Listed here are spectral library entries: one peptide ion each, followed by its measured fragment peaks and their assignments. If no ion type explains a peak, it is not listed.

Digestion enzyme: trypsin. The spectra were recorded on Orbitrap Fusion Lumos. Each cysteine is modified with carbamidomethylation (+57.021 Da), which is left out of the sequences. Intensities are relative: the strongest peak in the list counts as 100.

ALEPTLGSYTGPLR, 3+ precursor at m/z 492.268
102.055	8	imm(E)
136.075	100	imm(Y)
143.118	5	internal LG-CO
157.133	51	a2
158.092	12	y1-NH3
171.113	11	internal LG
175.119	49	y1
181.096	17	internal PT-H2O
183.148	5	internal PL-CO
185.128	25	b2
187.144	9	internal TL-CO
193.132	11	y3²⁺
199.108	16	internal PT
211.142	6	internal PL
215.138	7	internal TL
258.145	7	internal LGS
288.202	10	y2
368.231	9	y3-NH3
385.255	16	y3
442.277	54	y4
543.323	56	y5
706.392	16	y6
832.428	21	y8-H2O
850.436	29	y8
963.528	11	y9
Estimated confidence: very high

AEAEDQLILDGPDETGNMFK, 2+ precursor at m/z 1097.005
173.090	20	a2
201.086	89	b2
213.086	14	internal PD
227.067	7	internal ED-H2O
227.176	9	internal LI
242.150	18	internal QL
244.093	45	internal DQ
245.075	14	internal ED
270.107	17	internal DGP
272.123	38	b3
273.119	17	internal TGN
294.181	34	y2
298.104	12	internal AED-H2O
316.114	32	internal AED
342.126	14	internal PDE
355.124	34	internal EDQ-H2O
357.175	35	internal DQL
373.132	18	internal EDQ
399.150	16	internal GPDE
401.166	19	b4
425.223	18	y3
444.171	31	internal AEDQ
470.263	11	internal DQLI
498.186	18	b5-H2O
516.193	16	b5
539.260	14	y4
596.283	41	y5
644.251	30	b6
697.331	65	y6
757.332	26	b7
808.363	26	y7-H2O
826.367	45	y7
870.417	14	b8
1038.448	34	y9
1078.449	18	y10-NH3
1210.496	82	y11
1305.554	16	y12-H2O
1323.585	100	y12
1436.650	27	y13
Estimated confidence: very high